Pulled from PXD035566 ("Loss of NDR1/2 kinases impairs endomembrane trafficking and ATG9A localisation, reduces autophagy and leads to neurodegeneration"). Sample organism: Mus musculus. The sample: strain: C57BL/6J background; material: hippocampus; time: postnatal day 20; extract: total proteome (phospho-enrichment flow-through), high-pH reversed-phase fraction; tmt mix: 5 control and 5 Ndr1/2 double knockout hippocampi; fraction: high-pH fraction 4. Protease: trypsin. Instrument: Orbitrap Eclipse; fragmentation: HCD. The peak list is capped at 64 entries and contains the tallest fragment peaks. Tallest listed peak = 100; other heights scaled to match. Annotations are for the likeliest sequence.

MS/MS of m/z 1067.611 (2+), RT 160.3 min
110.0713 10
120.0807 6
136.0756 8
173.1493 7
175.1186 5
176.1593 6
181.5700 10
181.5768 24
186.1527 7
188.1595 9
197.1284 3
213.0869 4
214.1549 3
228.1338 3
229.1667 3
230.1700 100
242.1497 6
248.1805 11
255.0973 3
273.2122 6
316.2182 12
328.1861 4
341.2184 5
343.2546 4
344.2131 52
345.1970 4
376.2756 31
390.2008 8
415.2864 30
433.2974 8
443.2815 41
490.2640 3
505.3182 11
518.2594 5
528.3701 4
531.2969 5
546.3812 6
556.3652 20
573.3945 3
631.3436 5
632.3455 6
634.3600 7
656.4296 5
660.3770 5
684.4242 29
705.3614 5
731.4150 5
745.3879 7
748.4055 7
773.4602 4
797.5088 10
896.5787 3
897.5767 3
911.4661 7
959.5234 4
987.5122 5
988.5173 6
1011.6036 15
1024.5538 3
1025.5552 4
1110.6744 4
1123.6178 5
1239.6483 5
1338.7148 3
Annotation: 136.08 imm. Y, 214.15 IQ-CO internal, 230.17 tag ion, 242.15 IQ internal, 316.22 a(1), 328.19 LVD internal, 341.22 VIQ internal, 344.21 b(1), 376.28 y(1), 415.29 a(2), 443.28 b(2), 490.26 VLYN internal, 505.32 y(2), 528.37 a(3), 556.37 b(3), 634.36 y(3), 656.43 a(4), 684.42 b(4), 748.41 y(4), 797.51 b(5), 896.58 b(6), 911.47 y(5), 1011.60 b(7), 1024.55 y(6), 1110.67 b(8), 1123.62 y(7)
Ranked matches: {"[TMT6plex]-NVIQLVDVLYNEEK[TMT6plex]": "99%"}
Modifications: a TMT 6/10/11-plex tag on the N-terminus and a TMT 6/10/11-plex tag on K14; Calculated mass: 2133.2087 Da; Share of listed intensity explained: 65%; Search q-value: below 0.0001; Stretches of unproven order: none